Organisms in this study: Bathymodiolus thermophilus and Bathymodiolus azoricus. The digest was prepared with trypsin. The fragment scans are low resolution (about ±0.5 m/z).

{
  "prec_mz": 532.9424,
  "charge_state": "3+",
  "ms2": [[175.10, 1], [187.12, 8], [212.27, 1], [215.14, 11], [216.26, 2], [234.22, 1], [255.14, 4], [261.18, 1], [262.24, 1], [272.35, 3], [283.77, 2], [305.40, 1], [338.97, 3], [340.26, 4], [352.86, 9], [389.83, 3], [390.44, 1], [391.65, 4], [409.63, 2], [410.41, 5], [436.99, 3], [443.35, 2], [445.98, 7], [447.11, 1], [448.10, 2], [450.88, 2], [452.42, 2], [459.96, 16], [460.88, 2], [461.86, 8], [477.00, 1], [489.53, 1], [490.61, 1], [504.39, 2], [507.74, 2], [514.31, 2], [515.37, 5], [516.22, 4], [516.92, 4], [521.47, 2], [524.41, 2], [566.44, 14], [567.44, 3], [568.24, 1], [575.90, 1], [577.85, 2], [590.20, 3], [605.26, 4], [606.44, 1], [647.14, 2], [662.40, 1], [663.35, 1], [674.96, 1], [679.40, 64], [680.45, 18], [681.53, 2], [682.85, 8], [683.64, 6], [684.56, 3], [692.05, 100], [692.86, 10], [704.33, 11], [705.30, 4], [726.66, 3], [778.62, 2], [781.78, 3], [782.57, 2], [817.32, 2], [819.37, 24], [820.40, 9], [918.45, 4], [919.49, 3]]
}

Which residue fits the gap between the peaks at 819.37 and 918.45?
Here the gap is 99.08, a match for valine (V) with its residue mass of 99.07.

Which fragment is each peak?
187.12 = a2; 215.14 = b2; 340.26 = y6++; 352.86 = b6++; 389.83 = y7++; 410.41 = b7++; 443.35 = b4; 459.96 = b8++; 566.44 = y5; 567.44 = y5 13C; 590.20 = b5; 679.40 = y6; 680.45 = y6 13C; 692.05 = y12++; 704.33 = b6; 705.30 = b6 13C; 819.37 = b7; 820.40 = b7 13C; 918.45 = b8; 919.49 = b8 13C

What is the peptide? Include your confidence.
TLPMFNDVLNFASK (prob. 99%)

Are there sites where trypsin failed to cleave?
None.